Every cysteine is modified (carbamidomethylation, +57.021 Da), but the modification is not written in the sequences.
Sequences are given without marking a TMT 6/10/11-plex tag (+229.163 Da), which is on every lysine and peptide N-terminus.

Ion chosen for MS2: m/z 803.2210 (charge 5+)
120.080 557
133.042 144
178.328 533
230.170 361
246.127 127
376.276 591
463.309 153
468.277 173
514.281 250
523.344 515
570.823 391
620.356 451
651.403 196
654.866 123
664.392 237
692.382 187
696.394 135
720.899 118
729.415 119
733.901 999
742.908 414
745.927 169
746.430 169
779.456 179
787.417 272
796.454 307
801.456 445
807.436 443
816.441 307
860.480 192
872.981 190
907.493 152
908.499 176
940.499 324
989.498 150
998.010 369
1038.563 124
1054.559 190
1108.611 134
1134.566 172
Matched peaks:
  120.080 imm(F)
  133.042 imm(C(cam))
  230.170 intact tag
  376.276 y1+
  468.277 b2+
  514.281 b7++
  523.344 y2+
  570.823 b8++
  620.356 b9++
  651.403 y3+
  654.866 b10-H2O++
  664.392 b4+
  692.382 b11++
  696.394 y9++
  733.901 b12-H2O++
  742.908 b12++
  745.927 y10++
  746.430 y10++ 13C
  779.456 y4+
  796.454 y11++
  801.456 b5+
  807.436 b13-H2O++
  816.441 b13++
  860.480 y12++
  872.981 b14++
  908.499 y5+
  940.499 y13++
  989.498 y14-NH3++
  998.010 y14++
  1054.559 y15++
  1134.566 y16++
Best match: THPVHPELVSGTFLCLDCQTVIRDVEQQFK
Probability: 0.99
Modifications: only the fixed ones; Elemental formula: C172[13C]8H285N45[15N]2O52S2; Calculated mass: 4011.0752 Da; Matched intensity: 85%; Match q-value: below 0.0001

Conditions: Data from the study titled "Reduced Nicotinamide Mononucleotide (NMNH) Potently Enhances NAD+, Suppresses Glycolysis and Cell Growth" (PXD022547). The sample analysed here came from Homo sapiens. Experimental condition: material: cultured cells. Cleaved with trypsin. Instrument used: Orbitrap Fusion Lumos. Fragmentation used: HCD.